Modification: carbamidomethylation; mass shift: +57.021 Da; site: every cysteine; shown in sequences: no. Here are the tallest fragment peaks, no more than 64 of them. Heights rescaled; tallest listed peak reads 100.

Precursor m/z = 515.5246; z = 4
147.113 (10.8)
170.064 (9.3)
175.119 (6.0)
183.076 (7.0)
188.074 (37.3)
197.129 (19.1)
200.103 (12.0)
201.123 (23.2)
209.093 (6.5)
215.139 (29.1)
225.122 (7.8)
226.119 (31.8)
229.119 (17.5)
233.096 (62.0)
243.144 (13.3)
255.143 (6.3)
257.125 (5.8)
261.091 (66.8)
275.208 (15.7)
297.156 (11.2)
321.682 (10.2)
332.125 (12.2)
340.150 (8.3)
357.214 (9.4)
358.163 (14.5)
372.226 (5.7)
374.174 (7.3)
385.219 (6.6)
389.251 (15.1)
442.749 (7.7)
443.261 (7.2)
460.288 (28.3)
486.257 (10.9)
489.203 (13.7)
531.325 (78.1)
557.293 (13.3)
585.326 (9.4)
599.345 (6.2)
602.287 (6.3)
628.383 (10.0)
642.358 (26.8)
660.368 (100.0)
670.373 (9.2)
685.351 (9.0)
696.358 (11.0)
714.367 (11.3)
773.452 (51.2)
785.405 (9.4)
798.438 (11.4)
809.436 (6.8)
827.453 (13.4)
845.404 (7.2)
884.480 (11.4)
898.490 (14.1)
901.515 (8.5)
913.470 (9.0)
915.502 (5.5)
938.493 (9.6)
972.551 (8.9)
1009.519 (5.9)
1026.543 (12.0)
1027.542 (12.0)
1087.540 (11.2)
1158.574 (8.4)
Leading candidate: KNKNDFKPDTMINLPQR
Reliability: 60%
Matched peaks:
147.113 (10.8) ?
170.064 (9.3) ?
175.119 (6.0) y1
183.076 (7.0) ?
188.074 (37.3) ?
197.129 (19.1) ?
200.103 (12.0) ?
201.123 (23.2) ?
209.093 (6.5) ?
215.139 (29.1) ?
225.122 (7.8) ?
226.119 (31.8) b2-NH3
229.119 (17.5) ?
233.096 (62.0) ?
243.144 (13.3) b2
255.143 (6.3) ?
257.125 (5.8) ?
261.091 (66.8) ?
275.208 (15.7) ?
297.156 (11.2) ?
321.682 (10.2) ?
332.125 (12.2) ?
340.150 (8.3) ?
357.214 (9.4) ?
358.163 (14.5) ?
372.226 (5.7) ?
374.174 (7.3) ?
385.219 (6.6) ?
389.251 (15.1) ?
442.749 (7.7) ?
443.261 (7.2) ?
460.288 (28.3) ?
486.257 (10.9) ?
489.203 (13.7) ?
531.325 (78.1) ?
557.293 (13.3) ?
585.326 (9.4) ?
599.345 (6.2) ?
602.287 (6.3) ?
628.383 (10.0) ?
642.358 (26.8) ?
660.368 (100.0) ?
670.373 (9.2) ?
685.351 (9.0) ?
696.358 (11.0) ?
714.367 (11.3) ?
773.452 (51.2) ?
785.405 (9.4) ?
798.438 (11.4) ?
809.436 (6.8) ?
827.453 (13.4) ?
845.404 (7.2) ?
884.480 (11.4) ?
898.490 (14.1) ?
901.515 (8.5) ?
913.470 (9.0) ?
915.502 (5.5) ?
938.493 (9.6) ?
972.551 (8.9) ?
1009.519 (5.9) ?
1026.543 (12.0) ?
1027.542 (12.0) ?
1087.540 (11.2) b9
1158.574 (8.4) ?

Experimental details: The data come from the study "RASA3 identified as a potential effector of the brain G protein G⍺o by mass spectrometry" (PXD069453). The origin of the sample is Mus musculus. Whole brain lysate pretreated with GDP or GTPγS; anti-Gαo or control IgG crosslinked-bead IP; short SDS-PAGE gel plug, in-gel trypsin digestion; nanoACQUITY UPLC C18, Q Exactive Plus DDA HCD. Proteins were digested with trypsin. Spectra were acquired on Q Exactive Plus.